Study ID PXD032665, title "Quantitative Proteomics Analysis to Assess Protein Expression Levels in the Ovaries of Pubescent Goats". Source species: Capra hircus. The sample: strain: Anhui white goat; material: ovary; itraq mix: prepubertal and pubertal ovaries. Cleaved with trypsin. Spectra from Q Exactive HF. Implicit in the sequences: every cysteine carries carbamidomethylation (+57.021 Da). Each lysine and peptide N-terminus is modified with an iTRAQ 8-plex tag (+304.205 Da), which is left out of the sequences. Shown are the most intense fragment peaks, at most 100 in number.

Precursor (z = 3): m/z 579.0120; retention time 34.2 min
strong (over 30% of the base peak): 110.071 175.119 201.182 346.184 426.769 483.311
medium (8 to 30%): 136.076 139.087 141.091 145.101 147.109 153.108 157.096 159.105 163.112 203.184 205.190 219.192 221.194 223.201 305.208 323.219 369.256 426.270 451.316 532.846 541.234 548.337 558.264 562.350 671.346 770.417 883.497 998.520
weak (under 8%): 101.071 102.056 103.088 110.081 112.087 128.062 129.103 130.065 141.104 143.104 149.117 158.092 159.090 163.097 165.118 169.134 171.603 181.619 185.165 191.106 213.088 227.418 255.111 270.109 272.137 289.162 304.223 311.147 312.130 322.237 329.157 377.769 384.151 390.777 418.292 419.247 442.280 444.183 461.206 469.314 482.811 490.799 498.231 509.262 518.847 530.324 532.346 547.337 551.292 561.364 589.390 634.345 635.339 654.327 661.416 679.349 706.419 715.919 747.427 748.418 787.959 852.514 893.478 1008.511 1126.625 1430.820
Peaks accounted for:
175.119 y1 +R
289.162 y2 +N
346.184 y3 +G
461.206 y4 +D
558.264 y5 +P
671.346 y6 +L
770.417 y7 +V
883.497 y8 +L
998.520 y9 +D
369.256 b1^2 +K
426.769 b2^2 +D
483.311 b3^2 +L
532.846 b4^2 +V
589.390 b5^2 +L
158.092 y1-NH3
272.137 y2-NH3
329.157 y3-NH3
444.183 y4-NH3
541.234 y5-NH3
654.327 y6-NH3
213.088 internal-PD
270.109 internal-PDG
384.151 internal-PDGN
112.087 immonium R-NH3
Peptide: KDLVLPDGNR (prob. 99%)
Modifications: only the fixed ones; Elemental formula: C62[13C]14H131N21[15N]2O22; Calculated monoisotopic mass: 1734.0249 Da; Error: -6.2 ppm; Explained intensity: 42%; Bond coverage: 9 of 9; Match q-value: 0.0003; Order not fixed by the main ion series: none